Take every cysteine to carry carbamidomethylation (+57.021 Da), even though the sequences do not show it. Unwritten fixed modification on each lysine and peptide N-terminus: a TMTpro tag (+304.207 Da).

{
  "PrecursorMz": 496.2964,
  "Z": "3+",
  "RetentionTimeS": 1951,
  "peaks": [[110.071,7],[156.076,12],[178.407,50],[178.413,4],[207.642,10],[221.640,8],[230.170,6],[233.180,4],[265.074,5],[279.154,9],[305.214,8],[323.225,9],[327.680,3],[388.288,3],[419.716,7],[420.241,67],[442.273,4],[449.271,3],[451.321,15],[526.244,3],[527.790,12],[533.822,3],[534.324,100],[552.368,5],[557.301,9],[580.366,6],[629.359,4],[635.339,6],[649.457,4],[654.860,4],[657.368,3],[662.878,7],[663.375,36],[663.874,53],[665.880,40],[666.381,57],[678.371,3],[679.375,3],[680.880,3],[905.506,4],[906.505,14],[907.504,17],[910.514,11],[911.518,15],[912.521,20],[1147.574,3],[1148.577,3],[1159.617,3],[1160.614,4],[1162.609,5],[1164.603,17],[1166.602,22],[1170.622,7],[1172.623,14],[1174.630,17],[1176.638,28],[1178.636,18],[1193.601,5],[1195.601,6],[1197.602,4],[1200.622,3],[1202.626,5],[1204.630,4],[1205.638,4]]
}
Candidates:
  DIGPEVVK plus a sodium ion in place of a proton (+21.982 Da), site not determined, 85%
  other, 15%
Organism: Homo sapiens
Assigned peaks:
m/z 305.214: cleaved tag
m/z 420.241: b1
m/z 449.271: y5 2+
m/z 451.321: y1
m/z 534.324: y7 2+
m/z 649.457: y3

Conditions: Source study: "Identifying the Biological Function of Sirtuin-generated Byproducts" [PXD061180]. The material is from Homo sapiens. The proteins had been digested by trypsin. Instrument and fragmentation method: Orbitrap Fusion Lumos, HCD.